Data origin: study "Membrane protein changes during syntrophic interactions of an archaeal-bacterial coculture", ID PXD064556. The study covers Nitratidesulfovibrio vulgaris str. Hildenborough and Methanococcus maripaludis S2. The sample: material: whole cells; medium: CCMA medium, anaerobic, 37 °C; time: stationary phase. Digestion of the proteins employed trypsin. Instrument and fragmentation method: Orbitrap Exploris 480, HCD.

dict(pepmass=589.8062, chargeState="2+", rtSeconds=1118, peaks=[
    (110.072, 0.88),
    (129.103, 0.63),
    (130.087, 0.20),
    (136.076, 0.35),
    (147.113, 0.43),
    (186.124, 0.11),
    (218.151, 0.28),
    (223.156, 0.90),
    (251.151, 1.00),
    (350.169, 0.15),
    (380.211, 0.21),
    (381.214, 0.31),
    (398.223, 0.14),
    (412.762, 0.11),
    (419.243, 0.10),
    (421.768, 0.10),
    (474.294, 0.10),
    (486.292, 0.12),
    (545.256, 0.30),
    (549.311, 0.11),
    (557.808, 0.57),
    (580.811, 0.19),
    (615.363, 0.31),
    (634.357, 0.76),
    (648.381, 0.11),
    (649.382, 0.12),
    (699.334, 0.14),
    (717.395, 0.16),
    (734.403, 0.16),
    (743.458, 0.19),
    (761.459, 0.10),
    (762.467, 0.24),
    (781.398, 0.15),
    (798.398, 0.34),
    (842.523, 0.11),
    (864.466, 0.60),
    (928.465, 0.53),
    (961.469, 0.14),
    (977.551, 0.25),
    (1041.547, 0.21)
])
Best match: HLFM(ox)PGVYAK
Est. probability: 99%
Formula: C56H83N13O13S | Error: +2.1 ppm | Intensity explained: 82% | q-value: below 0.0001 | Order not fixed by the main ion series: P5-G6
Peak identities: 147.11 y1, 218.15 y2, 381.21 y3, 634.36 y6, 781.40 y7, 928.47 y8, 1041.55 y9, 251.15 b2, 398.22 b3, 545.26 b4, 699.33 b6, 350.17 b6++, 798.40 b7, 961.47 b8, 129.10 y1-H2O, 130.09 y1-NH3, 717.40 y7-CH4SO, 864.47 y8-CH4SO, 977.55 y9-CH4SO, 380.21 b3-H2O, 734.40 b7-CH4SO, 223.16 a2, 557.81 prec-CH4SO++, 110.07 immonium H, 136.08 immonium Y